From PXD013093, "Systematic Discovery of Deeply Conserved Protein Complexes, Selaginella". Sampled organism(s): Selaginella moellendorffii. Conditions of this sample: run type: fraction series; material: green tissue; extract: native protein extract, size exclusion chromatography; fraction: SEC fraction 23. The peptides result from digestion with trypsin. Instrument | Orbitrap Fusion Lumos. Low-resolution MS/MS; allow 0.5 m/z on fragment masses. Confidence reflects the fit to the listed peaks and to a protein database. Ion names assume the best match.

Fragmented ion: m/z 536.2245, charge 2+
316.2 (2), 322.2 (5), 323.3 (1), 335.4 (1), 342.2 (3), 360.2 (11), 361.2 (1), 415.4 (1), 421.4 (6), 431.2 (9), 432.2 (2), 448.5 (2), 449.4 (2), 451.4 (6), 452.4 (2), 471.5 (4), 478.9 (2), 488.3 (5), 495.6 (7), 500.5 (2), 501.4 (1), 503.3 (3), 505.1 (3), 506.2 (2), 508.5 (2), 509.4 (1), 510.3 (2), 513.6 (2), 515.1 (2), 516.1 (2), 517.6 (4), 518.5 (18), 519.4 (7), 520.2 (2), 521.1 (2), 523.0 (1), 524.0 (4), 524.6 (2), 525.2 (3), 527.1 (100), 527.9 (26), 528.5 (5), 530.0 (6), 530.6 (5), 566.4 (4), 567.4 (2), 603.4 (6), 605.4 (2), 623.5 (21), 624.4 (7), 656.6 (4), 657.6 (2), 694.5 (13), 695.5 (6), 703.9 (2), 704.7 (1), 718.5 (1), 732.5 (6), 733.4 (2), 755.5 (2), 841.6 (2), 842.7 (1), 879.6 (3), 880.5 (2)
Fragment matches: 322.2 y2 +FR, 451.4 y3 +E, 566.4 y4 +D, 623.5 y5 +G, 694.5 y6 +A, 841.6 y7 +M[Oxidation], 605.4 y5-H2O, 360.2 b3-H2O, 431.2 b4-H2O, 488.3 b5-H2O, 603.4 b6-H2O, 527.1 prec-H2O++, 361.2 b3-H2O isotope, 432.2 b4-H2O isotope, 452.4 y3 isotope, 567.4 y4 isotope, 624.4 y5 isotope, 695.5 y6 isotope, 842.7 y7 isotope
Putative IDs: {"ETM[Oxidation]AGDEFR": "firm, 99%"}
Modifications: oxidation on M3
Elemental formula: C43H66N12O18S
Error: +0.5 ppm
Share of listed intensity explained: 55%
Bonds covered: 6 of 8